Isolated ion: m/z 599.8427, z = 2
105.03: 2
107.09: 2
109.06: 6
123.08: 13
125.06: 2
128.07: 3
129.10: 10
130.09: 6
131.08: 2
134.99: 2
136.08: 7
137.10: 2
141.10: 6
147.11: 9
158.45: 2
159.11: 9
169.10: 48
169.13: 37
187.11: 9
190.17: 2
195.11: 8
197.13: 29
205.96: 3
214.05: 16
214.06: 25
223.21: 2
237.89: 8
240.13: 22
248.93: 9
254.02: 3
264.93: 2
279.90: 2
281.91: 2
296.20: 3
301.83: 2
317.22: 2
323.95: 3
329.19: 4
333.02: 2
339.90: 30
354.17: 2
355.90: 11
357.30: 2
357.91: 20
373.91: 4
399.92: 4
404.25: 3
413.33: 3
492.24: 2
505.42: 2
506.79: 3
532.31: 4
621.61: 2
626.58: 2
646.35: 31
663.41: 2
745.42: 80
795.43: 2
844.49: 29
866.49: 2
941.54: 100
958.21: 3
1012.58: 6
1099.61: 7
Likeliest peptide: VSAPVVNQSGIK
Confidence: 0.99
PTMs: none
Chemical formula: C52H91N15O17
Precursor error: -0.7 ppm
Matched intensity: 66%
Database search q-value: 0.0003
From protein: WD repeat-containing protein slr1409 (slr1409, P73594)
Protein's organism: Synechocystis sp.
Observed mass: 1197.671 Da
Matched peaks: 941.54 [y9], 745.42 [y7], 169.10 [b2-H2O], 169.13 [int PV-CO], 646.35 [y6], 844.49 [y8], 197.13 [int PV], 240.13 [b3-H2O], 129.10 [y1-H2O], 147.11 [y1], 187.11 [b2], 159.11 [a2], 1099.61 [y11], 1012.58 [y10], 130.09 [y1-NH3], 532.31 [y5], 296.20 [int PVV], 506.79 [y10 2+], 404.25 [y4], 795.43 [b8], 317.22 [y3]

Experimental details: Species of origin: Synechocystis sp. PCC 6803. Proteins were cut into peptides with trypsin. Instrument for these spectra: Q Exactive HF. These are deconvoluted peaks, so an ion of higher charge, the precursor included, can appear at its 1+ m/z.